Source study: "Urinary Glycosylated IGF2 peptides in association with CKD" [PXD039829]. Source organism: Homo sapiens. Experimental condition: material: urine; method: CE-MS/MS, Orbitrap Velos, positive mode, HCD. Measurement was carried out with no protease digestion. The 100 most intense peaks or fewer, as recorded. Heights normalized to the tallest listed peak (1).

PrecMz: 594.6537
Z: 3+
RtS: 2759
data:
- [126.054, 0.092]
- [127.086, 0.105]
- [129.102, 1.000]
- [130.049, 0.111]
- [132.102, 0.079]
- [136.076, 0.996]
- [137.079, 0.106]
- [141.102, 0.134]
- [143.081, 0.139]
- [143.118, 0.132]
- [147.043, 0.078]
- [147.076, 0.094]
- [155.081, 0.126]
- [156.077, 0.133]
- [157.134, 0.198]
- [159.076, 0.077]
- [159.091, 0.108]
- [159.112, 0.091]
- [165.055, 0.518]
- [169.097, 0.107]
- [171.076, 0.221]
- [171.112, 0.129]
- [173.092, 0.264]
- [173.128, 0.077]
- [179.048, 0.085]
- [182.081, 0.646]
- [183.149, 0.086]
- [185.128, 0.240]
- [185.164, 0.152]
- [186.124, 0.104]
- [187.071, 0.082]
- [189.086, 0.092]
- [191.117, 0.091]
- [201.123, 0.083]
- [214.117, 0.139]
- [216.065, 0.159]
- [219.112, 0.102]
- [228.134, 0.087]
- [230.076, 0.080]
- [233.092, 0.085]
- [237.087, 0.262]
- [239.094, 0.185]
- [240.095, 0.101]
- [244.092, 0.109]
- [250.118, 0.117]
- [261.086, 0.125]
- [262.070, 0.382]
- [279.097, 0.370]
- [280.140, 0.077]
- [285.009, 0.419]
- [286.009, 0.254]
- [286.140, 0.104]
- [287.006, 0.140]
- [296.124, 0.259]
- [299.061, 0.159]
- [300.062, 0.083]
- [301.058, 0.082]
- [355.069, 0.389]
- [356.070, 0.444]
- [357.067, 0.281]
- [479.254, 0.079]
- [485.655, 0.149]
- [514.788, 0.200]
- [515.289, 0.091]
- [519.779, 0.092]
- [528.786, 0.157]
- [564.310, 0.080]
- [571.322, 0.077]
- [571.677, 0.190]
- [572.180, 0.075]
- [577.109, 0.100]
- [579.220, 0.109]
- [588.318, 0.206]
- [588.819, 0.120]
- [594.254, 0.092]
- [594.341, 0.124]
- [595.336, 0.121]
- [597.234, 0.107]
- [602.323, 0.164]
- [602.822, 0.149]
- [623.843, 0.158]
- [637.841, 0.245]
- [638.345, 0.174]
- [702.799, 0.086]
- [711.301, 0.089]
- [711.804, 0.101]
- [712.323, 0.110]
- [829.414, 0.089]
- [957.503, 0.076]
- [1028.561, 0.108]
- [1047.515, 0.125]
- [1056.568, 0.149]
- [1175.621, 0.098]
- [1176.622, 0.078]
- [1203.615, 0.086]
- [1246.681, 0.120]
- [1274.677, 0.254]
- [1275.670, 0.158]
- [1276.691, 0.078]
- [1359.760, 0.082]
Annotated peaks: y1 +Y (182.081); y2 +N (296.124); b8 (957.503); b8^2+ (479.254); b9 +V (1056.568); b9^2+ (528.786); b10^2+ +F (602.323); b11 +A (1274.677); b11^2+ (637.841); y2-NH3 (279.097); b9-H2O^2+ (519.779); a11 (1246.681); imm(Y) (136.076); imm(Y) M+1 (137.079); b10^2+ M+1 (602.822); b11^2+ M+1 (638.345); b11 M+1 (1275.670)
Top hit: VKELDRDTVFALVNY [very strong]
Modified residues: none
Cleavages seen: 6 of 14
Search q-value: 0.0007
From protein: Alpha-1-antitrypsin (SERPINA1, P01009)
Location: 197-211
Species: Homo sapiens
Measured neutral mass: 1780.939 Da
Order not shown by the fragments: V1-T8, L12-V13